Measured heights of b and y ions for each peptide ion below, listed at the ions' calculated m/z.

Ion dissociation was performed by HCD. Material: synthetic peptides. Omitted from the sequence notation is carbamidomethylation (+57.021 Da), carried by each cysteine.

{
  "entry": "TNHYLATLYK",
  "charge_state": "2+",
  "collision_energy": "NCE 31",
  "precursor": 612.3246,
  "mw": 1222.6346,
  "peakList": [[147.113, 42, "y1"], [216.098, 12, "b2"], [310.176, 58, "y2"], [353.157, 49, "b3"], [401.198, 1, "b7++"], [423.260, 12, "y3"], [457.740, 1, "b8++"], [504.779, 100, "y8++"], [516.220, 20, "b4"], [524.308, 12, "y4"], [561.801, 14, "y9++"], [595.345, 21, "y5"], [629.304, 13, "b5"], [700.341, 12, "b6"], [708.429, 40, "y6"], [801.389, 16, "b7"], [871.492, 59, "y7"], [914.473, 8, "b8"], [1008.551, 21, "y8"], [1077.536, 4, "b9"], [1122.594, 1, "y9"]]
}

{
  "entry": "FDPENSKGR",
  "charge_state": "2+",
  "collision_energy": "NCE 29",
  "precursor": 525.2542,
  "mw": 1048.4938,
  "peakList": [[175.119, 1, "y1"], [232.140, 1, "y2"], [263.103, 6, "b2"], [281.159, 1, "y5++"], [345.680, 1, "y6++"], [360.235, 1, "y3"], [394.206, 100, "y7++"], [447.267, 2, "y4"], [451.720, 6, "y8++"], [489.198, 1, "b4"], [561.310, 8, "y5"], [690.353, 4, "y6"], [787.406, 19, "y7"], [902.433, 1, "y8"]]
}

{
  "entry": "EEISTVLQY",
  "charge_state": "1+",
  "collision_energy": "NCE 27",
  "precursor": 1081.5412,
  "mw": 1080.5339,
  "peakList": [[259.092, 49, "b2"], [310.140, 43, "y2"], [372.177, 64, "b3"], [423.224, 21, "y3"], [459.209, 23, "b4"], [560.256, 34, "b5"], [659.325, 100, "b6"], [772.409, 43, "b7"], [900.467, 27, "b8"]]
}

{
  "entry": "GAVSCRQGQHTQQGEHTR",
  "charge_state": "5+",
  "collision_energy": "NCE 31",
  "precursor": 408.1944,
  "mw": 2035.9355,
  "peakList": [[129.066, 44, "b2"], [175.119, 26, "y1"], [207.116, 36, "y3++"], [228.134, 5, "b3"], [276.167, 47, "y2"], [365.176, 16, "y9+++"], [407.862, 6, "y10+++"], [413.226, 44, "y3"], [478.731, 31, "y8++"], [542.246, 17, "b15+++"], [547.260, 23, "y9++"], [574.933, 23, "y14+++"], [599.290, 59, "y5"], [603.943, 100, "y15+++"], [727.348, 43, "y6"], [816.378, 14, "b8"], [855.407, 21, "y7"], [956.454, 16, "y8"]]
}

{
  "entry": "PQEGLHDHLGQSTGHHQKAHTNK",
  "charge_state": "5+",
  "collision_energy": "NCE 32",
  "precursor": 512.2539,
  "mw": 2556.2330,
  "peakList": [[147.113, 27, "y1"], [226.119, 68, "b2"], [250.135, 14, "y4++"], [261.156, 17, "y2"], [331.666, 12, "b6++"], [355.161, 20, "b3"], [362.203, 19, "y3"], [367.528, 25, "y9+++"], [389.180, 39, "b7++"], [404.863, 31, "b11+++"], [449.229, 11, "y12+++"], [457.709, 85, "b8++"], [482.260, 87, "y8++"], [510.922, 14, "y14+++"], [514.251, 23, "b9++"], [532.250, 16, "b15+++"], [542.762, 54, "b10++"], [548.617, 26, "y15+++"], [550.789, 27, "y9++"], [570.299, 38, "y5"], [579.300, 100, "y10++"], [594.303, 20, "y16+++"], [606.791, 26, "b11++"], [629.824, 45, "y11++"], [662.326, 21, "b6"], [673.340, 86, "y12++"], [698.394, 23, "y6"], [729.342, 32, "b14++"], [765.880, 65, "y14++"], [766.369, 44, "b21+++"], [777.353, 24, "b7"], [826.453, 20, "y7"]]
}

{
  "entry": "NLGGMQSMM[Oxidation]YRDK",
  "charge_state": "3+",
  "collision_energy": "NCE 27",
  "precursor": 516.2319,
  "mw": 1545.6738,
  "peakList": [[147.113, 3, "y1"], [228.134, 11, "b2"], [418.241, 1, "y3"], [473.710, 3, "y7++"], [537.739, 4, "y8++"], [581.304, 1, "y4"], [603.259, 3, "y9++"], [631.770, 13, "y10++"], [660.281, 100, "y11++"], [716.823, 7, "y12++"], [946.412, 4, "y7"]]
}

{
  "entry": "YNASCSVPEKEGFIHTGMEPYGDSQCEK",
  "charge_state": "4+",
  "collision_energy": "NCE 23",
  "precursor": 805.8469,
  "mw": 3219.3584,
  "peakList": [[147.113, 3, "y1"], [276.155, 3, "y2"], [278.114, 57, "b2"], [349.151, 14, "b3"], [436.183, 7, "b4"], [436.186, 7, "y3"], [542.224, 35, "y9++"], [651.277, 14, "y5"], [713.315, 6, "b19+++"], [735.322, 5, "b13++"], [738.326, 4, "y19+++"], [745.666, 4, "b20+++"], [766.304, 8, "y6"], [791.864, 5, "b14++"], [800.021, 27, "b21+++"], [813.691, 22, "y21+++"], [819.830, 5, "y14++"], [823.325, 41, "y7"], [846.714, 4, "y22+++"], [860.393, 7, "b15++"], [875.725, 9, "y23+++"], [929.067, 16, "b25+++"], [929.068, 16, "y24+++"], [949.906, 4, "y16++"], [958.079, 38, "y25+++"], [978.417, 6, "y17++"], [981.758, 66, "y26+++"], [982.411, 100, "b26+++"], [986.388, 9, "y8"], [1019.772, 32, "y27+++"], [1069.469, 18, "b19++"], [1083.441, 30, "y9"], [1106.985, 4, "y19++"], [1199.528, 3, "b21++"], [1220.033, 28, "y21++"], [1400.546, 5, "y12"]]
}

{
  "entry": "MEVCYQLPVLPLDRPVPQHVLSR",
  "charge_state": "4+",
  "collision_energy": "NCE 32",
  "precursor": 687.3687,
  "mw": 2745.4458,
  "peakList": [[175.119, 2, "y1"], [261.090, 37, "b2"], [306.185, 2, "y5++"], [360.159, 11, "b3"], [375.235, 3, "y3"], [396.904, 1, "y10+++"], [418.741, 2, "y7++"], [474.303, 3, "y4"], [505.291, 12, "y13+++"], [520.189, 5, "b4"], [542.986, 5, "y14+++"], [594.852, 12, "y10++"], [608.360, 14, "y16+++"], [611.362, 4, "y5"], [646.055, 4, "y17+++"], [652.365, 3, "y11++"], [683.253, 3, "b5"], [708.907, 2, "y12++"], [739.421, 1, "y6"], [757.434, 92, "y13++"], [811.311, 6, "b6"], [813.976, 29, "y14++"], [836.474, 2, "y7"], [857.936, 2, "b14++"], [863.510, 14, "y15++"], [912.036, 100, "y16++"], [924.395, 5, "b7"], [968.578, 14, "y17++"], [1032.595, 7, "y9"], [1032.607, 7, "y18++"], [1114.139, 3, "y19++"]]
}

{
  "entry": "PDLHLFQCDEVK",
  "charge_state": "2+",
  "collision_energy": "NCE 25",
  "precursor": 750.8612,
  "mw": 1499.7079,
  "peakList": [[147.113, 18, "y1"], [213.087, 16, "b2"], [246.181, 23, "y2"], [326.171, 16, "b3"], [375.224, 9, "y3"], [463.230, 30, "b4"], [490.251, 3, "y4"], [563.753, 5, "b9++"], [576.314, 37, "b5"], [588.279, 26, "y9++"], [628.274, 23, "b10++"], [644.821, 100, "y10++"], [650.281, 13, "y5"], [677.808, 6, "b11++"], [702.335, 15, "y11++"], [723.382, 15, "b6"], [778.340, 18, "y6"], [851.441, 7, "b7"], [925.408, 62, "y7"], [1038.492, 49, "y8"], [1126.499, 10, "b9"], [1175.551, 16, "y9"], [1255.541, 20, "b10"], [1354.610, 12, "b11"]]
}

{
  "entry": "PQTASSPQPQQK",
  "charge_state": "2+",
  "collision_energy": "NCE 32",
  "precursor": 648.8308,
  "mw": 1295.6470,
  "peakList": [[226.119, 92, "b2"], [327.166, 24, "b3"], [500.283, 100, "y4"], [725.394, 46, "y6"], [797.379, 26, "b8"], [812.426, 34, "y7"], [899.458, 38, "y8"], [970.495, 26, "y9"], [1071.543, 89, "y10"]]
}

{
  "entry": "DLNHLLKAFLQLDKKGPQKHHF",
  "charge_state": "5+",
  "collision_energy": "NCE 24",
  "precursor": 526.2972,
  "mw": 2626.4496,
  "peakList": [[166.086, 76, "y1"], [229.118, 20, "b2"], [303.145, 9, "y2"], [369.545, 12, "y9+++"], [525.963, 100, "y13+++"], [526.798, 91, "b9++"], [574.986, 9, "y14+++"], [593.304, 14, "b5"], [598.665, 32, "y15+++"], [611.328, 22, "y10++"], [641.363, 7, "y16+++"], [647.369, 12, "b11++"], [667.870, 23, "y11++"], [706.388, 23, "b6"], [731.899, 9, "y12++"], [761.425, 11, "b13++"]]
}

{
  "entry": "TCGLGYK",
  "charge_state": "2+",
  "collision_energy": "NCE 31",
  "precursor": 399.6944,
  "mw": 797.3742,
  "peakList": [[147.113, 35, "y1"], [262.086, 15, "b2"], [269.155, 5, "y5++"], [310.176, 12, "y2"], [319.107, 5, "b3"], [349.171, 18, "y6++"], [367.198, 37, "y3"], [480.282, 11, "y4"], [537.303, 100, "y5"], [697.334, 53, "y6"]]
}